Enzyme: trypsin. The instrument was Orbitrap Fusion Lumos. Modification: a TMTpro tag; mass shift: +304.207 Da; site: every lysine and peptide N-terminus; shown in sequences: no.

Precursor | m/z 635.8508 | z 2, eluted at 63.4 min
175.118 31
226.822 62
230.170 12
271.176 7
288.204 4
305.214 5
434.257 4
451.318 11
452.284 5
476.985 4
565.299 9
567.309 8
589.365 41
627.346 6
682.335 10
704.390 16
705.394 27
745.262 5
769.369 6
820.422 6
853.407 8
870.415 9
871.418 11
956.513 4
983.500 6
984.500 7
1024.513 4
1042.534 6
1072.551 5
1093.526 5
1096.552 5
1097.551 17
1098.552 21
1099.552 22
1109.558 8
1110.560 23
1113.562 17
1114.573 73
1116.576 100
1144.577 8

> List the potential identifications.
FDDSTLIR
Posterior probability: 99%

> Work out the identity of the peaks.
175.12: y1
288.20: y2
589.37: y5
704.39: y6
452.28: b1
567.31: b2
682.34: b3
769.37: b4
870.42: b5
983.50: b6
271.18: y2-NH3
305.21: cleaved tag
984.50: b6 M+1

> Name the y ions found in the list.
y1, y2, y5 and y6.

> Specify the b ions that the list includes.
b1, b2, b3, b4, b5 and b6.

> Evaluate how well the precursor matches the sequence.
The m/z calculates to 635.8518, so the error is -1.5 ppm.